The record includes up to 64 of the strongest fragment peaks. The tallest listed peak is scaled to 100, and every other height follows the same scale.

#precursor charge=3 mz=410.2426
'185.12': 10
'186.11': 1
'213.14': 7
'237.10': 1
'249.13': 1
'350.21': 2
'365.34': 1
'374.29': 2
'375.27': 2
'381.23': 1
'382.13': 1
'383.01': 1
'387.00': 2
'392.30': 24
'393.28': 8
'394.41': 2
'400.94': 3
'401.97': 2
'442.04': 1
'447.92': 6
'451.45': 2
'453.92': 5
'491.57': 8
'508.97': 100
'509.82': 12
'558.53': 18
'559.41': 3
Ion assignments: 451.45 = y8++, 508.97 = y9++ +D, 558.53 = y10++ +V, 213.14 = b2 +LV, 185.12 = a2
Match: LVDELADVVKK
Certainty: 99%
Lower-ranked matches: none found
Formula: C55H97N13O18
Monoisotopic mass: 1227.7075 Da
Explained intensity: 60%
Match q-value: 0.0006
Stretches of unproven order: E4-K11

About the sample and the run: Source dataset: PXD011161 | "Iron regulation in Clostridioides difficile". The biological source of the sample is Clostridioides difficile 050-P50-2011. The protein sample was treated with trypsin for digestion. Instrument and fragmentation method: LTQ Orbitrap Elite, CID. Fragment m/z values are accurate only to about 0.5.